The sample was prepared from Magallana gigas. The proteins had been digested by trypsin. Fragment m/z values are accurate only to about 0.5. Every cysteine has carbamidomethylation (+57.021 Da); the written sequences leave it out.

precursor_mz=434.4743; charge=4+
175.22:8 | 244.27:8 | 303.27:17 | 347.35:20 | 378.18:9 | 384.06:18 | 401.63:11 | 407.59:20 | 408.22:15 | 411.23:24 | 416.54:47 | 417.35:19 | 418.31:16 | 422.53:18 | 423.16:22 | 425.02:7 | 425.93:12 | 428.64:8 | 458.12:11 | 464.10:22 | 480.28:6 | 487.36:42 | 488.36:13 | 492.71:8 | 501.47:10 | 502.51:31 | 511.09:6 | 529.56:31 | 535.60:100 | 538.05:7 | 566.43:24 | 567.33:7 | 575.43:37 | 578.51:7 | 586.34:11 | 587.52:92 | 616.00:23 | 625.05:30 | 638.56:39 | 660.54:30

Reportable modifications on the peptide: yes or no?
No, none to report.

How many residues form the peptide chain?
Residues: 14.

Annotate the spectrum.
[(175.22, "y1"), (244.27, "y4++"), (303.27, "y2"), (416.54, "y3"), (464.10, "y11+++"), (487.36, "y4"), (488.36, "y4 isotope"), (502.51, "y12+++"), (535.60, "y13+++"), (566.43, "b9-H2O++"), (575.43, "b9++"), (586.34, "y5"), (616.00, "b10-H2O++"), (625.05, "b10++"), (660.54, "b11++")]

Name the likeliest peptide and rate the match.
MVDEHLHWTVALQR
Posterior probability: 99%
Could also be: none close

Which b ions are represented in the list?
b9, b10 and b11.

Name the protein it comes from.
Failed axon connections-like protein (A0A8W8KY14), residues 141 to 154; it is shared, with other genes numbering 3.